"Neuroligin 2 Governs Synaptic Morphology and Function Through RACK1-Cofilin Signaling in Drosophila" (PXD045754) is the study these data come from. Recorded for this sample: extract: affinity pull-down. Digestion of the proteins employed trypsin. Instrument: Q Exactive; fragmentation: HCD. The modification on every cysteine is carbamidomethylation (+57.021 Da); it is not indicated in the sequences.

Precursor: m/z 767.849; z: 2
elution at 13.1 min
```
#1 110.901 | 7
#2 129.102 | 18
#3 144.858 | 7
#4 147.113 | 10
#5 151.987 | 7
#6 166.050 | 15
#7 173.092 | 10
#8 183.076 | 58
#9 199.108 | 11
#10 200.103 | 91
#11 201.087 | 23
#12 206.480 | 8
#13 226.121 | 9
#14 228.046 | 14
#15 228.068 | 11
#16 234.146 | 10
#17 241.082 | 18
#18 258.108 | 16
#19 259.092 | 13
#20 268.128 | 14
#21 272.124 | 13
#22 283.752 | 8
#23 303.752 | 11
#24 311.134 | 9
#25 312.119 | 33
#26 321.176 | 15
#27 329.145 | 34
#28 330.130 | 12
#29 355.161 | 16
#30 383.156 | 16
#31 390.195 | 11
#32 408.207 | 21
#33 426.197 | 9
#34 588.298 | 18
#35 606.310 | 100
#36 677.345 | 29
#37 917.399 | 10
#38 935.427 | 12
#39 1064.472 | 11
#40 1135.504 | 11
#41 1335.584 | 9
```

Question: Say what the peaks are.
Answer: 147.113 = y1 | 234.146 = y2 | 321.176 = y3 | 408.207 = y4 | 606.310 = y6 | 677.345 = y7 | 935.427 = y9 | 1064.472 = y10 | 1135.504 = y11 | 1335.584 = y13 | 200.103 = b2 | 329.145 = b3 | 129.102 = y1-H2O | 390.195 = y4-H2O | 588.298 = y6-H2O | 183.076 = b2-NH3 | 311.134 = b3-H2O | 312.119 = b3-NH3 | 383.156 = b4-NH3 | 173.092 = EA-CO internal | 199.108 = PT internal | 201.087 = EA internal | 241.082 = EE-H2O internal | 258.108 = QE internal | 259.092 = EE internal | 272.124 = EAA internal | 330.130 = AEE internal

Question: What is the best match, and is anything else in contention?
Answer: AQEAAEEEAPTSSSK
Probability correct: 0.99

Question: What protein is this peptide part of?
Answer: IA-2 protein tyrosine phosphatase, isoform C (IA-2, Q9VPV8), residues 1264 to 1278.

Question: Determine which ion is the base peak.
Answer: For m/z 606.310, the assignment is y6: the last 6 residues (PTSSSK), charge 1+.